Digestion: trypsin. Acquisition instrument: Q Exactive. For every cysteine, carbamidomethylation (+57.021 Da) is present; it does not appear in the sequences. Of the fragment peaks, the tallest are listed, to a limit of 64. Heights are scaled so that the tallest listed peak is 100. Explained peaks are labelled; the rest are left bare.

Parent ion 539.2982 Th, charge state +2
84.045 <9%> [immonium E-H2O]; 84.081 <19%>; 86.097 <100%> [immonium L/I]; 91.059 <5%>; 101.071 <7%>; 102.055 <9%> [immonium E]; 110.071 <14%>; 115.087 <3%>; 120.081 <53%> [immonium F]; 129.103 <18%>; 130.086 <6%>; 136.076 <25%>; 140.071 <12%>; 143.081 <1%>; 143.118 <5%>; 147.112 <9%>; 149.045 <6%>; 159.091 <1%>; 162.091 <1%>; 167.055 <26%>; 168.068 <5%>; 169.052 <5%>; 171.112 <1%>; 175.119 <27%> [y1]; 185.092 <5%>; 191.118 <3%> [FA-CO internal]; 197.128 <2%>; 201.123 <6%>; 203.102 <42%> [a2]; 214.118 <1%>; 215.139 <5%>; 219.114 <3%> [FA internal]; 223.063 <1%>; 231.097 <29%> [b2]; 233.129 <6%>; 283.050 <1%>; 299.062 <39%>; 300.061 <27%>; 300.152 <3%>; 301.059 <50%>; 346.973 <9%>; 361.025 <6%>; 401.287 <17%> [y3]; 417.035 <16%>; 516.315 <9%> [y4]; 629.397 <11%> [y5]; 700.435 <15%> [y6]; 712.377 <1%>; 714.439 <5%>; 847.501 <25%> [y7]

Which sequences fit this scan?
TEFALDLIR, very strong

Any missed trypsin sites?
The peptide contains none.

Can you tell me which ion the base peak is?
The ion observed at m/z 86.097 is immonium L/I. It represents the immonium ion of leucine or isoleucine.

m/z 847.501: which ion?
The peak at m/z 847.501 is assigned to y7, which represents the last 7 residues (FALDLIR), charge 1+.

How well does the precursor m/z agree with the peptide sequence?
Theoretical m/z 539.3006; mass error -4.4 ppm.